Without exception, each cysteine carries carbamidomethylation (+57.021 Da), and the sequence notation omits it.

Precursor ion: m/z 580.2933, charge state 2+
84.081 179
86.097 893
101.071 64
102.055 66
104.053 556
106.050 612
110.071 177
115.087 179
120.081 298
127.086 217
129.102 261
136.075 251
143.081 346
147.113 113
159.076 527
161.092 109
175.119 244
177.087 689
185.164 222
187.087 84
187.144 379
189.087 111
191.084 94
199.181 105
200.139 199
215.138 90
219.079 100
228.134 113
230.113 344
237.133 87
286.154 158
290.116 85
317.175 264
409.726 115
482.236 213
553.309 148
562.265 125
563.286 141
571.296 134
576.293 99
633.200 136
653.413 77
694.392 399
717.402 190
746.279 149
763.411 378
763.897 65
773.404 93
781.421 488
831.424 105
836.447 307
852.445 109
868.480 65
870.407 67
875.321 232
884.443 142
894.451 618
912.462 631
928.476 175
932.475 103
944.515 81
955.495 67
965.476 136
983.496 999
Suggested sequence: STGVHVLSMAAS
Confidence: almost certain
Other contenders: n/a
Modified residues: none | Formula: C48H82N14O17S | Share of listed intensity explained: 58% | Backbone bonds with an ion: 7 of 11 | From protein: Fruit body lectin homologue (tap1, Q50IV4) | Location: 37-48 | Organism: Sordaria macrospora | Measured neutral mass: 1158.572 Da | Specificity: one end was not made by the enzyme | Order taken from the database: S1-T2, G3-H5, V6-L7
What each peak is: 86.097 [immonium L/I], 104.053 [immonium M], 106.050 [y1], 110.071 [immonium H], 115.087 [int AA-CO], 143.081 [int AA], 159.076 [y2-H2O], 161.092 [a2], 177.087 [y2], 189.087 [b2], 191.084 [int SM-CO], 219.079 [int SM], 230.113 [y3-H2O], 237.133 [int VH], 290.116 [int SMA], 482.236 [b5], 694.392 [b7], 763.411 [b8-H2O], 781.421 [b8], 894.451 [b9-H2O], 912.462 [b9], 983.496 [b10]

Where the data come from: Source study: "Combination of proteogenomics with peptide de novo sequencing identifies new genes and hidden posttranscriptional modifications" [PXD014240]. The origin of the sample is Sordaria macrospora. Conditions of this sample: strain: R19027 (wild type); genotype: wild type; genome: PRJNA391581; material: mycelium; time: 7 days; medium: BMM liquid medium; method: trypsin digestion, pH 8. The sample was digested using trypsin.